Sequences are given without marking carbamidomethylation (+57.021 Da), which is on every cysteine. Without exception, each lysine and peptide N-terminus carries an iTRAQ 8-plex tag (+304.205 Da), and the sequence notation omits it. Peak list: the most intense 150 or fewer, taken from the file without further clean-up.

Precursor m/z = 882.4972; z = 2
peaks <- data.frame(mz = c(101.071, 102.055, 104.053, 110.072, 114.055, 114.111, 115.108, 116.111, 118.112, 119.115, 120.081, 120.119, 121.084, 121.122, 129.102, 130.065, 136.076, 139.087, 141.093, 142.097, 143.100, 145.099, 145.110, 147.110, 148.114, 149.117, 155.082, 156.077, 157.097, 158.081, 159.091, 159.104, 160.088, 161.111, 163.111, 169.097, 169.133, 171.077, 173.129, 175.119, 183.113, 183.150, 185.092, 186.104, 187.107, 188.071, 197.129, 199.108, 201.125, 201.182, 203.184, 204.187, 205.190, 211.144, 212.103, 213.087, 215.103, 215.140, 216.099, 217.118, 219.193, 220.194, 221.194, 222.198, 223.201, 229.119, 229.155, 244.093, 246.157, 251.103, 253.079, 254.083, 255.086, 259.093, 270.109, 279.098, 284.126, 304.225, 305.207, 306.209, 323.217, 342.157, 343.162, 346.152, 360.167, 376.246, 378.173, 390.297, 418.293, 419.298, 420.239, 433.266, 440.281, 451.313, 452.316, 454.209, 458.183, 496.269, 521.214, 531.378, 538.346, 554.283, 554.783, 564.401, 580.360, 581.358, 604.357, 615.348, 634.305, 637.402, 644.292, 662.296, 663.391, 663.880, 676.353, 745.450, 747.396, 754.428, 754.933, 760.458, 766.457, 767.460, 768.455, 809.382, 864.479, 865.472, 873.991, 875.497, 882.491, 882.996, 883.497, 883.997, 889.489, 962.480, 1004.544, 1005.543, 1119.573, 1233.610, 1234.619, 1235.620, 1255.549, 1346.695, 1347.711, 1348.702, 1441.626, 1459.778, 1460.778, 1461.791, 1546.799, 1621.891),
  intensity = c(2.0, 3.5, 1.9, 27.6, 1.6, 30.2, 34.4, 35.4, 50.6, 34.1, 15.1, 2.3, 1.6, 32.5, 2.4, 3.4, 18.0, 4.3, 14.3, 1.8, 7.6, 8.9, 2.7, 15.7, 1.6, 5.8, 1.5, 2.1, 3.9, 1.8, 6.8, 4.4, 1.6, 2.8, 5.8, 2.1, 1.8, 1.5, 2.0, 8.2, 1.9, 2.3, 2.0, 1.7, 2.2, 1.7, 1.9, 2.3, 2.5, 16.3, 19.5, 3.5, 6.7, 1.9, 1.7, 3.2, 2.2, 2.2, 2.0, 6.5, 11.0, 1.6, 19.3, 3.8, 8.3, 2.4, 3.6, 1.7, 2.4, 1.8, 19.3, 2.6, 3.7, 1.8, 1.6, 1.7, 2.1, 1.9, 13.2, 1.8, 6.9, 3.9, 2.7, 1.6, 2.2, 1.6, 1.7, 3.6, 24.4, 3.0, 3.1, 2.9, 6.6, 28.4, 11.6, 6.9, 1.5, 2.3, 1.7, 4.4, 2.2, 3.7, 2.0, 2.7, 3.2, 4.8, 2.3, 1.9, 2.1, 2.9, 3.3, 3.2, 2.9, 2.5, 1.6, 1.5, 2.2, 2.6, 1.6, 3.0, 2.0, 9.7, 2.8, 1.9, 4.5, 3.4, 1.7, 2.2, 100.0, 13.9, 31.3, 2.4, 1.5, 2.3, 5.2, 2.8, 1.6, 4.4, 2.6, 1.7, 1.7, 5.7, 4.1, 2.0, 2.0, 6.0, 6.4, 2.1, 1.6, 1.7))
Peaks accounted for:
229.155 y2+ +PL
615.348 y5+ +TRE
875.497 y7+ +FL
1004.544 y8+ +E
1119.573 y9+ +D
1233.610 y10+ +N
1346.695 y11+ +I
418.293 b1+ +L
531.378 b2+ +I
760.458 b4+ +ND
889.489 b5+ +E
211.144 y2-H2O+
390.297 a1+
873.991 prec-NH3++
882.491 prec++
102.055 immonium E
114.111 reporter ion
115.108 reporter ion
116.111 reporter ion
118.112 reporter ion
119.115 reporter ion
120.119 reporter ion
121.122 reporter ion
419.298 b1+ iso1
882.996 prec++ iso1
1005.543 y8+ iso1
1234.619 y10+ iso1
1235.620 y10+ iso2
Putative IDs:
* LINDEFLTREPL (prob. 0.60)

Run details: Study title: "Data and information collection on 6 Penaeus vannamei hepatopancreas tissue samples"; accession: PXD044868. The sample was sourced from Penaeus vannamei. Sample conditions: material: hepatopancreas; treatment: white spot syndrome virus infection; time: 12 h post infection. Digest: trypsin. Mass spectrometer: Q Exactive HF.